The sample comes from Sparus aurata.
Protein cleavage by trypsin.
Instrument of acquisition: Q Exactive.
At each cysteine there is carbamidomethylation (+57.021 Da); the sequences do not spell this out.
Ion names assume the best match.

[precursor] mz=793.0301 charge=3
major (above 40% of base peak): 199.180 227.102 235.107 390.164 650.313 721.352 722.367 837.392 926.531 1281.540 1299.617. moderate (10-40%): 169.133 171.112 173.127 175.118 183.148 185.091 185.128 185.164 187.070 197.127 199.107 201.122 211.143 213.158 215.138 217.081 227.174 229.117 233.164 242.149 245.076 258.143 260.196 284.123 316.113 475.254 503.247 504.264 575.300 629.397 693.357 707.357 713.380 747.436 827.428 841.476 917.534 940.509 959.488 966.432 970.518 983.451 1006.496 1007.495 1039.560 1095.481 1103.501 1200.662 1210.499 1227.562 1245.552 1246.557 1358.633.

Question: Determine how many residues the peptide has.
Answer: The peptide is 20 residues long.

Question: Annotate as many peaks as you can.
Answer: 260.20 y2, 504.26 y4, 575.30 y5, 722.37 y6, 837.39 y7, 966.43 y8, 1095.48 y9, 1210.50 y10, 1281.54 y11, 983.45 b8, 235.11 a2, 316.11 internal-ADE, 390.16 internal-PEY, 503.25 internal-PEYI, 650.31 internal-PEYIF, 721.35 internal-PEYIFA

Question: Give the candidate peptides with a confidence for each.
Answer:
1. DFPEYIFAIADEEDFADELK [high]

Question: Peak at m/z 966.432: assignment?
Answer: Peak m/z 966.432 -> y8: the last 8 residues (EDFADELK), charge 1+.